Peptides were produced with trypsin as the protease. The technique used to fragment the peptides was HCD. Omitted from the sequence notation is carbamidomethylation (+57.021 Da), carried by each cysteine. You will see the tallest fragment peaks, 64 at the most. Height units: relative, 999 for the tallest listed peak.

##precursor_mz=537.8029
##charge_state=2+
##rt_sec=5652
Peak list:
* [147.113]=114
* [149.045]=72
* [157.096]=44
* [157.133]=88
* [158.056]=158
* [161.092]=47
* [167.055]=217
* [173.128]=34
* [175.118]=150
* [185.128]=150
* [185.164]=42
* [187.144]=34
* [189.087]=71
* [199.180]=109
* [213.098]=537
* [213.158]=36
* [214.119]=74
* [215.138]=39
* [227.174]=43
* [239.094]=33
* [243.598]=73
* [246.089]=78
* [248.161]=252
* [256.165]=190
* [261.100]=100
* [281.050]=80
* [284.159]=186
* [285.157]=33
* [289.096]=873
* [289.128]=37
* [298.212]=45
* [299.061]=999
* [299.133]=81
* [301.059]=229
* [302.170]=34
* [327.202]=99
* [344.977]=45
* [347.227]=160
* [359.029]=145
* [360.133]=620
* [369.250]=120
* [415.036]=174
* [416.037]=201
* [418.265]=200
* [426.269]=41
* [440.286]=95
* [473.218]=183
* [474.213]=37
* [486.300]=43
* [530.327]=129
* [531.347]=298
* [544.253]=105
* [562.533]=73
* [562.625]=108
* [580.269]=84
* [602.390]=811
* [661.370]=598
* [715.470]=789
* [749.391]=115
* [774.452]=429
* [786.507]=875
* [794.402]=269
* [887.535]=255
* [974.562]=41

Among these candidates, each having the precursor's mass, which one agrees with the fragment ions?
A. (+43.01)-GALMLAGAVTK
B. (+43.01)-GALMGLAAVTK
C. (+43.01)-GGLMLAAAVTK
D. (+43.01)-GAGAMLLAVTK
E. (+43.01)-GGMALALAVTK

(E)
Ion matches (b and y): 6 for A, 8 for B, 6 for C, 7 for D and 14 for E.

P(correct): 99%
Peak assignments: y1 +K at 147.113; y2 +T at 248.161; y3 +V at 347.227; y4 +A at 418.265; y5 +L at 531.347; y6 +A at 602.390; y7 +L at 715.470; y8 +A at 786.507; y10 +GM at 974.562; b2 +(+43.01)-GG at 158.056; b3 +M at 289.096; b4 +A at 360.133; b5 +L at 473.218; b6 +A at 544.253; a3 at 261.100; AL-CO internal at 157.133; AL internal at 185.128; ALA internal at 256.165; LAL internal at 298.212; ALAL internal at 369.250